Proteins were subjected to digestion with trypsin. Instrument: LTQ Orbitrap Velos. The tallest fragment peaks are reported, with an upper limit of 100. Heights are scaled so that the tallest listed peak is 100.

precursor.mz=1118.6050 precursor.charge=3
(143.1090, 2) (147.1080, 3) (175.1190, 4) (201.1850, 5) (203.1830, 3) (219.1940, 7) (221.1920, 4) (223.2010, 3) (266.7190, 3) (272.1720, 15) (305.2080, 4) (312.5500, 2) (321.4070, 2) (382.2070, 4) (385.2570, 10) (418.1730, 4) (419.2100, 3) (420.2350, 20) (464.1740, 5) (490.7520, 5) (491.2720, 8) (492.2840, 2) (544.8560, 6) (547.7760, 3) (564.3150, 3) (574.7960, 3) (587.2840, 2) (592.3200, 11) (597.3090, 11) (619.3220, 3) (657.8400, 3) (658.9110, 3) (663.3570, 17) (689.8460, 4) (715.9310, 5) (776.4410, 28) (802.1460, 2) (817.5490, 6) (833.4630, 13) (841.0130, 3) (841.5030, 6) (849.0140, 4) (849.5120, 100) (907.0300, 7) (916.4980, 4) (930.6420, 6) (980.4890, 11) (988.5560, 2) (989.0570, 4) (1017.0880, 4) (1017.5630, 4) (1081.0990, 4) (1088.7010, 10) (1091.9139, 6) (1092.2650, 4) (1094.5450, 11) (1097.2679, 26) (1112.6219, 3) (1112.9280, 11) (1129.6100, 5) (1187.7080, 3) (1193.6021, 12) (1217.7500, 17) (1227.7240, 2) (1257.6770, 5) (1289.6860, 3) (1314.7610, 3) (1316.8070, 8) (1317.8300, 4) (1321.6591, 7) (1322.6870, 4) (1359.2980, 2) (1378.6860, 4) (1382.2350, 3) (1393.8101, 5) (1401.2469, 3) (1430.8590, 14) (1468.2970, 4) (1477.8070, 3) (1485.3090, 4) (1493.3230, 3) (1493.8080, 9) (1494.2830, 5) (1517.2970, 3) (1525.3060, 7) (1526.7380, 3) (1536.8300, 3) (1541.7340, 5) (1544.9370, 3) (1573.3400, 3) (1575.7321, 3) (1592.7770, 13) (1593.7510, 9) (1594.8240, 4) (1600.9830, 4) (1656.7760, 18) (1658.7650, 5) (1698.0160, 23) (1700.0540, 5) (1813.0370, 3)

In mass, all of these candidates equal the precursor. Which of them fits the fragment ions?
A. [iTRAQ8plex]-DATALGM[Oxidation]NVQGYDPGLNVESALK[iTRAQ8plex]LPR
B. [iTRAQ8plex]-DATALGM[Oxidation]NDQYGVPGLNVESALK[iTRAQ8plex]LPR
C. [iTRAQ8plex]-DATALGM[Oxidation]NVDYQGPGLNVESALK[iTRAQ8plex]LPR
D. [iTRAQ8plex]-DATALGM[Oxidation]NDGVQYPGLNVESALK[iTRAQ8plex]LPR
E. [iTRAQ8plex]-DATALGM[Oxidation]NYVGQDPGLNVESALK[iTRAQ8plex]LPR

A: [iTRAQ8plex]-DATALGM[Oxidation]NVQGYDPGLNVESALK[iTRAQ8plex]LPR.

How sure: confident, 99%
Marked peaks:
* 175.12 = y1
* 272.17 = y2
* 382.21 = internal PGLN
* 385.26 = y3
* 418.17 = internal GM[Oxidation]NV
* 420.24 = b1
* 464.17 = internal QGYD
* 491.27 = b2
* 544.86 = y7 2+
* 592.32 = b3
* 658.91 = y9 2+
* 663.36 = b4
* 715.93 = y10 2+
* 776.44 = b5
* 817.55 = y4
* 833.46 = b6
* 841.01 = y13-NH3 2+
* 849.51 = y13 2+
* 907.03 = y14 2+
* 916.50 = b7-CH4SO
* 930.64 = y5
* 980.49 = b7
* 988.56 = y15 2+
* 989.06 = y15 2+ iso1
* 1017.09 = y16 2+
* 1081.10 = y17 2+
* 1088.70 = y7
* 1094.55 = b8
* 1097.27 = precursor-CH4SO 3+
* 1112.62 = precursor-H2O 3+
* 1112.93 = precursor-NH3 3+
* 1129.61 = b9-CH4SO
* 1193.60 = b9
* 1217.75 = y8
* 1257.68 = y21-CH4SO 2+
* 1289.69 = y21 2+
* 1316.81 = y9
* 1321.66 = b10
* 1378.69 = b11
* 1430.86 = y10
* 1541.73 = b12
* 1592.78 = b13-CH4SO
* 1600.98 = y12
* 1656.78 = b13
* 1698.02 = y13
* 1813.04 = y14